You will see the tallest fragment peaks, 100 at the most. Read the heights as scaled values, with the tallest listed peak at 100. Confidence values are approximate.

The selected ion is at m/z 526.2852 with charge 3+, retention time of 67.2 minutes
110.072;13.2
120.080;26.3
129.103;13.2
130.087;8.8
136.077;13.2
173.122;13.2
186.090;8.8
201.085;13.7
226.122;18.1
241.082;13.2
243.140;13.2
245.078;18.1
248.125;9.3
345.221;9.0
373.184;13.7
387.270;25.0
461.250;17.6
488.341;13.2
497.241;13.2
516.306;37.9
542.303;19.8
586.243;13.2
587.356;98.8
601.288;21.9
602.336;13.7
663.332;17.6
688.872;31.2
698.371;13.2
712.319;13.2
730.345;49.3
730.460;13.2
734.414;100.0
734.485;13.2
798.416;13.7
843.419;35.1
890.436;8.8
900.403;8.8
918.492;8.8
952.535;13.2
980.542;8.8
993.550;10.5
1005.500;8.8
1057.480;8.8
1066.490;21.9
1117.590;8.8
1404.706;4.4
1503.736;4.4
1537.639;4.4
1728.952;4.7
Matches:
  NKGSVDELFAEIVR (confidence 90%)
Elemental formula: C69H113N19O23
Error: +5.1 ppm
Bonds covered: 6 of 13
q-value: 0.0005
Residues the ladder does not order: N1-D6, I12-R14
Labelled peaks: y3 (387.270), y4 (516.306), y5 (587.356), y6 (734.414), b6 (601.288), b7 (730.345), b8 (843.419), b2-NH3 (226.122), b7-H2O (712.319), int. AE (201.085), int. DE (245.078), imm(F) (120.080)

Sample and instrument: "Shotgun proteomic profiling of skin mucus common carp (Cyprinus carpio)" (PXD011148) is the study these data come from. The sample material stems from Cyprinus carpio. Sample details: material: skin mucus; treatment: Ichthyophthirius multifiliis exposure by cohabitation; time: 9 days post-exposure; group: exposed 9 days. The enzyme used for digestion was trypsin. Instrument = TripleTOF 5600.